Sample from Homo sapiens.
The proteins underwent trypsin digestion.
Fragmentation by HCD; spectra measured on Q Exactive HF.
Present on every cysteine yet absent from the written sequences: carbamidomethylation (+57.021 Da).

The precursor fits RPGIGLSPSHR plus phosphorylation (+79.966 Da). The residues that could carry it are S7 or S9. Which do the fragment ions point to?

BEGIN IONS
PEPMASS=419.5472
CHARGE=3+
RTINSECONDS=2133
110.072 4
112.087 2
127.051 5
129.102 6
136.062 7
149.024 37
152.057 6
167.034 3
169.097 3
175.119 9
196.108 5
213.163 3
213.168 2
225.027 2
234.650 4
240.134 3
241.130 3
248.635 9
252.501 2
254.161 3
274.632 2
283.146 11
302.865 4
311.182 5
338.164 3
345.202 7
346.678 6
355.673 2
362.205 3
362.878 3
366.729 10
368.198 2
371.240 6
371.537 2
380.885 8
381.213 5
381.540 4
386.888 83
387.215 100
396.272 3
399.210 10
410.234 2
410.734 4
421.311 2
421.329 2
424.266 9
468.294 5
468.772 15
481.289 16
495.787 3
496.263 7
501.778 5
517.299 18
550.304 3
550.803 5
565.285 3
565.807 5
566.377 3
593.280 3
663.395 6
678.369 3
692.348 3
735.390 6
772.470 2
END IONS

Putting the modification on S7 matches y4(2+) at 248.635, y3 at 399.210 and y4 at 496.263; putting it on S9 does not. S7 carries the modification: RPGIGLS[Phospho]PSHR.

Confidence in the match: confident, 99%
Labelled peaks:
- 175.119: y1
- 399.210: y3
- 496.263: y4
- 248.635: y4(2+)
- 254.161: b2
- 311.182: b3
- 424.266: b4
- 481.289: b5
- 565.285: y5-H3PO4
- 283.146: y5-H3PO4(2+)
- 678.369: y6-H3PO4
- 735.390: y7-H3PO4
- 368.198: y7-H3PO4(2+)
- 501.778: y10-H3PO4(2+)
- 663.395: b7-H3PO4
- 396.272: a4
- 386.888: precursor-H3PO4(3+)
- 110.072: imm(H)
- 112.087: imm(R-NH3)